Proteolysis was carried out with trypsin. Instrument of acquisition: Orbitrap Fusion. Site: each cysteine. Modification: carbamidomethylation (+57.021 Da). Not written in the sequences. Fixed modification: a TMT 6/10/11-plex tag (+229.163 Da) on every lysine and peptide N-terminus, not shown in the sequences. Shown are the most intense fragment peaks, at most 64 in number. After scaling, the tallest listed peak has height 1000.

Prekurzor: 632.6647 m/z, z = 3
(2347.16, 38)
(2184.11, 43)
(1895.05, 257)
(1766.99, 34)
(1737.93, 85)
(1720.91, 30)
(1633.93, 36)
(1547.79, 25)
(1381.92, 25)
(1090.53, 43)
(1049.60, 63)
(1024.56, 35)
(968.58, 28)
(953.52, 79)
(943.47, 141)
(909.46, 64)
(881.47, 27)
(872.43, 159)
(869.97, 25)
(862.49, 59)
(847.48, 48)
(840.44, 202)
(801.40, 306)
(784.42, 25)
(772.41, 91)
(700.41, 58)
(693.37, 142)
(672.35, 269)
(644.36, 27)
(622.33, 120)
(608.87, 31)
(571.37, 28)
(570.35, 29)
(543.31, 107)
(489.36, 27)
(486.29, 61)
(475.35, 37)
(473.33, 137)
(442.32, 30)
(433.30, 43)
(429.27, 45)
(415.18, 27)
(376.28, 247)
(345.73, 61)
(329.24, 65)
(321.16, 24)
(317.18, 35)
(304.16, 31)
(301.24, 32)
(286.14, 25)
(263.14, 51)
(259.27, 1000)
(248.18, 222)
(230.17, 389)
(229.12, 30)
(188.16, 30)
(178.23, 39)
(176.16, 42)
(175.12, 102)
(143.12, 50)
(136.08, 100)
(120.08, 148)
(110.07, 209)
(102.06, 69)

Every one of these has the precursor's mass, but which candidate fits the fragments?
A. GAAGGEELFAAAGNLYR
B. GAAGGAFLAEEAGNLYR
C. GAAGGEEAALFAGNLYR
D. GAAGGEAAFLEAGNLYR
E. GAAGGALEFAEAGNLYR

Choice C, GAAGGEEAALFAGNLYR. b and y ion matches: 8 for A, 6 for B, 13 for C, 7 for D and 6 for E.

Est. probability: 99%
Peak labels:
mz,ion
175.12,y1
622.33,y5
693.37,y6
840.44,y7
953.52,y8
1024.56,y9
429.27,b3
486.29,b4
543.31,b5
672.35,b6
801.40,b7
872.43,b8
943.47,b9
321.16,y2-NH3
644.36,a6
102.06,imm E
120.08,imm F
136.08,imm Y
230.17,cleaved tag